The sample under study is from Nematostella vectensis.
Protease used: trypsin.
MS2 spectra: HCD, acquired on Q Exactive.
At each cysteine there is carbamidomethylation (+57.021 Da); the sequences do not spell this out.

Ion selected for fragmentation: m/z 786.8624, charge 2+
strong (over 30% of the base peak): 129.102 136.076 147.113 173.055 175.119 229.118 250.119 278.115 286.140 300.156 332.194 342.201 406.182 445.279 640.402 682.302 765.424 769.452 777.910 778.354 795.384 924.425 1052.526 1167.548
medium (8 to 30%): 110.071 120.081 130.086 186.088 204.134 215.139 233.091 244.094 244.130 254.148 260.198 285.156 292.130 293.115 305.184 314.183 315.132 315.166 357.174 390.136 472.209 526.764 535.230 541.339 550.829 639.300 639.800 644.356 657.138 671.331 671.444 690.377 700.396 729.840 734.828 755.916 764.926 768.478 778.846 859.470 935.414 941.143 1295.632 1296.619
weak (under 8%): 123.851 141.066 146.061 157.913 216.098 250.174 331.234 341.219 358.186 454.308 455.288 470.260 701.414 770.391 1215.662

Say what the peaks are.
y1 +R 175.119 | y4 +EAC 535.230 | y5 +F 682.302 | y6 +L 795.384 | y7 +E 924.425 | y8 +K 1052.526 | y8++ 526.764 | y11++ +YQD 729.840 | b2 +NY 278.115 | y10-H2O++ 639.300 | y10-NH3++ 639.800 | a2 250.119 | prec-NH3++ 778.354 | immonium F 120.081 | immonium Y 136.076

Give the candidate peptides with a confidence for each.
NYQDKELFEACR
Assignment confidence: 99%

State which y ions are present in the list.
y1, y4, y5, y6, y7, y8 and y11.

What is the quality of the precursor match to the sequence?
Calc. m/z 786.8592, error +4.1 ppm.